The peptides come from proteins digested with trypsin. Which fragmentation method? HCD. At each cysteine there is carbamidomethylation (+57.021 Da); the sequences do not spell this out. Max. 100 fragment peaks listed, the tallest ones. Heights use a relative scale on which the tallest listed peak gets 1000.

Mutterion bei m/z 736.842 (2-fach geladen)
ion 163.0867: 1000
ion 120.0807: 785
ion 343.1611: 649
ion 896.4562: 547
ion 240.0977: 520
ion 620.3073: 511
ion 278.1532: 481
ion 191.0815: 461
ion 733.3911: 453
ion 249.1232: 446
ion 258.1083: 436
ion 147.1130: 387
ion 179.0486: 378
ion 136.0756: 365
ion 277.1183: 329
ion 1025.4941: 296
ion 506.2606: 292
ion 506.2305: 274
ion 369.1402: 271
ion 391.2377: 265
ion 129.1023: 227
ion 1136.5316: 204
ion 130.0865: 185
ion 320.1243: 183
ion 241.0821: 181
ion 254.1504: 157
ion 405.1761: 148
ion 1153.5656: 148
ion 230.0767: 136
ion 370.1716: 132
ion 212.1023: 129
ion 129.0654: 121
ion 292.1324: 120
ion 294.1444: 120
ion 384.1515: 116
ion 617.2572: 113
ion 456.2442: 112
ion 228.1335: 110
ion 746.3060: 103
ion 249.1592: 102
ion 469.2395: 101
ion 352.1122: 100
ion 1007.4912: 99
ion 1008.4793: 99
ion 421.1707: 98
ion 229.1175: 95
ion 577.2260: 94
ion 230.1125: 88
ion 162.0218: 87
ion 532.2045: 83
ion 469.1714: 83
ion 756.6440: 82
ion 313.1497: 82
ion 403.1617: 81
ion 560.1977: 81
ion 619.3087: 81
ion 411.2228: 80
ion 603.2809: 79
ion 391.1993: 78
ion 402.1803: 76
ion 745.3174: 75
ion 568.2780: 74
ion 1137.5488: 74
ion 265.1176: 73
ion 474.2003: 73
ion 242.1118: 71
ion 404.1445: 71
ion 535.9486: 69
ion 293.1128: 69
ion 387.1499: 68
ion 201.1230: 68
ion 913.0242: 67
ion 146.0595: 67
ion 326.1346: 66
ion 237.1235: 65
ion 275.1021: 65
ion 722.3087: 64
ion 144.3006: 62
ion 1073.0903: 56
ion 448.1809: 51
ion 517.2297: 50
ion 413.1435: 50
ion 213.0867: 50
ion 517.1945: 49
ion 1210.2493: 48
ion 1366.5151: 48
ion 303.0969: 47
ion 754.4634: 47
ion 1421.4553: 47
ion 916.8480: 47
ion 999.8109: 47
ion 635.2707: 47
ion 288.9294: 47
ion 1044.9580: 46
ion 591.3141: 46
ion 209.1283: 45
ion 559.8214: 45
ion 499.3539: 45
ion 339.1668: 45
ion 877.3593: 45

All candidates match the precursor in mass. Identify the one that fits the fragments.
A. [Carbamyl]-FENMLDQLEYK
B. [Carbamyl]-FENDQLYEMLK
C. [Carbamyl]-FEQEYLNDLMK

Option C. Matched b and y ions per candidate: 4 for A, 5 for B and 13 for C.

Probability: 0.99
Peak labels: 120.08 immonium F | 129.10 y1-H2O | 130.09 y1-NH3 | 136.08 immonium Y | 147.11 y1 | 163.09 a1 | 191.08 b1 | 201.12 internal-DL-CO | 228.13 internal-LN | 229.12 internal-DL | 230.08 internal-ND | 230.11 internal-EQ-CO | 240.10 internal-EQ-H2O | 258.11 internal-EQ | 265.12 internal-EY-CO | 275.10 internal-EY-H2O | 278.15 y2 | 292.13 a2 | 293.11 internal-EY | 320.12 b2 | 343.16 internal-LND | 369.14 internal-EQE-H2O | 387.15 internal-EQE | 391.20 internal-YLN | 391.24 y3 | 403.16 internal-QEY-H2O | 421.17 internal-QEY | 448.18 b3 | 456.24 internal-LNDL | 474.20 internal-NDLM | 506.26 y4 | 560.20 b4-NH3 | 568.28 y9-H2O²⁺ | 577.23 b4 | 603.28 y5-NH3 | 620.31 y5 | 733.39 y6 | 896.46 y7 | 1007.49 y8-H2O | 1008.48 y8-NH3 | 1025.49 y8 | 1136.53 y9-NH3 | 1153.57 y9